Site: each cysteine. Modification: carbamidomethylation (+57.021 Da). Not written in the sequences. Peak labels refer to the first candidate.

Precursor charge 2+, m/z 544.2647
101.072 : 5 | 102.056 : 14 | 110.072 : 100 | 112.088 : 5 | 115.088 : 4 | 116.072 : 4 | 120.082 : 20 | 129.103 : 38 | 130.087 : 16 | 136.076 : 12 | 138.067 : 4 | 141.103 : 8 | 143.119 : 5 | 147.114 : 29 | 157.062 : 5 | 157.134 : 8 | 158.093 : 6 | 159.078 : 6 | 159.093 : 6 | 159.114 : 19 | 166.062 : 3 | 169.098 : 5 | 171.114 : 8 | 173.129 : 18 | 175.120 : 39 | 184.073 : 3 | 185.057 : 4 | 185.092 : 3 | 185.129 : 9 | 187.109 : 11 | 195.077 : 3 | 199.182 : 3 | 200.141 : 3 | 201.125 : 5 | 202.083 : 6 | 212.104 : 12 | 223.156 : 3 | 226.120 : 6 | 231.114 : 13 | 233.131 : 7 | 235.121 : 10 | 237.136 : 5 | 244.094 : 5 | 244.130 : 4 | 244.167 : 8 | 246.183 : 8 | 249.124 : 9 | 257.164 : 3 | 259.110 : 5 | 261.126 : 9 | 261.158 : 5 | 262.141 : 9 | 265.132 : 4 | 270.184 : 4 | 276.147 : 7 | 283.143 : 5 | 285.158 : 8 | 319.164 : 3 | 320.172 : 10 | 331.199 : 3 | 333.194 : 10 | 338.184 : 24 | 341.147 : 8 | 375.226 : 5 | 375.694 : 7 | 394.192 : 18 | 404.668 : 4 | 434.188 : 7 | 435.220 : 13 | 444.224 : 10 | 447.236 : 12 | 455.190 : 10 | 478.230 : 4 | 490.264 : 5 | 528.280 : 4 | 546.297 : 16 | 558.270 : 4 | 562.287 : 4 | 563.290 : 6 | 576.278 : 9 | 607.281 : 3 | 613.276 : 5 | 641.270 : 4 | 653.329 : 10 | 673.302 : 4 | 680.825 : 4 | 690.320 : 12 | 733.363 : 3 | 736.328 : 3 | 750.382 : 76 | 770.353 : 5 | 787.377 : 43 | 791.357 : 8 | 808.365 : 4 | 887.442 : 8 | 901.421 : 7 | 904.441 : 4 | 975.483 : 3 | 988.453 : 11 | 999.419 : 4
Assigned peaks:
m/z 147.114: y1
m/z 333.194: y2
m/z 447.236: y3
m/z 576.278: y4
m/z 690.320: y5
m/z 787.377: y6
m/z 394.192: y6^2
m/z 901.421: y7
m/z 988.453: y8
m/z 187.109: b2
m/z 129.103: y1-H2O
m/z 130.087: y1-NH3
m/z 558.270: y4-H2O
m/z 673.302: y5-NH3
m/z 770.353: y6-NH3
m/z 169.098: b2-H2O
m/z 283.143: b3-H2O
m/z 159.114: a2
m/z 341.147: int PNE
m/z 455.190: int NPNE
m/z 641.270: int PNENW
m/z 102.056: imm E
m/z 159.093: imm W
ID: VSNPNENWK
Probability: 0.99
Molecular formula: C47H70N14O16
Monoisotopic mass: 1086.5094 Da
Mass error: +5.0 ppm
Cleavages seen: 8 of 8
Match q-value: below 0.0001
Observed mass: 1086.515 Da
Likely also present: TVHPYLSDR [z=2] - y1 175.120, b2 201.125, b3 338.184, y4 490.264, y5 653.329, y6 750.382, y7 887.442

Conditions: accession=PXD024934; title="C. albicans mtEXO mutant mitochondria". Sampled organism(s): Candida albicans. The sample: material: isolated mitochondria; extract: FASP trypsin digest. The peptides result from digestion with trypsin. Fragmentation: HCD; instrument: LTQ Orbitrap Elite.